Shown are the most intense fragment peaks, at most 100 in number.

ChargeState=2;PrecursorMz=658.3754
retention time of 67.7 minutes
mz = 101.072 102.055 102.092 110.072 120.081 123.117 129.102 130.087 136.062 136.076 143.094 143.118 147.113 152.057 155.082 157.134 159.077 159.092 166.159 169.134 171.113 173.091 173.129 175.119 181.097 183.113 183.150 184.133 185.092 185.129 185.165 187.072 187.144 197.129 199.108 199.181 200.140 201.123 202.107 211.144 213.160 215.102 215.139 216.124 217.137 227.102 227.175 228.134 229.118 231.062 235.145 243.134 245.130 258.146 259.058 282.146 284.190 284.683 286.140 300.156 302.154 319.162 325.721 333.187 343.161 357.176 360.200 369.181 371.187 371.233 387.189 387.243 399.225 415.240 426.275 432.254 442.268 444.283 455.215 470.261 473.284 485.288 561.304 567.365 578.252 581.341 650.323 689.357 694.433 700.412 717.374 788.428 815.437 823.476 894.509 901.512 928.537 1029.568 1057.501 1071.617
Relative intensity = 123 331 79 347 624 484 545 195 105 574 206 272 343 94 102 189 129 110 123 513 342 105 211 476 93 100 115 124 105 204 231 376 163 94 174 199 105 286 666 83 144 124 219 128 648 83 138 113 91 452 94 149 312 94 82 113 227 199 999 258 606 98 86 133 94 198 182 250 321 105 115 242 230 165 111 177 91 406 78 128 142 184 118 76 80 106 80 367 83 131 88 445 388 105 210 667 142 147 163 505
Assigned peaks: 175.119 y1 +R, 333.187 y3 +GT, 432.254 y4 +V, 561.304 y5 +E, 689.357 y6 +Q, 788.428 y7 +V, 901.512 y8 +L, 1071.617 y10 +GI, 245.130 b2 +LM, 302.154 b3 +G, 415.240 b4 +I, 217.137 a2, 387.243 a4, 258.146 internal VGT, 286.140 internal EVG, 357.176 internal VQE, 387.189 internal EVGT, 470.261 internal LVQE, 101.072 immonium Q, 102.055 immonium E
Putative peptide: LMGILVQEVGTR, high, 99%
Modifications: none | Error: +2.5 ppm | Matched intensity: 31% | Cleavages seen: 9 of 11 | Source protein: Uncharacterized protein (Esi_0018_0061, D7FNI2) | Stretches of unproven order: L1-M2, G10-T11

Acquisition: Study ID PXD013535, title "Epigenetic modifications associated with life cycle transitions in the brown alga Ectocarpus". This one is from Ectocarpus siliculosus. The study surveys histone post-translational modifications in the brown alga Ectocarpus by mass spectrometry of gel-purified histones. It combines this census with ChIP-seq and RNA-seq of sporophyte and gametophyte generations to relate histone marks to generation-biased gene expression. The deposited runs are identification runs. Peptides were generated by digestion with trypsin. The fragmentation method was HCD, and the measurements were made on Q Exactive HF-X.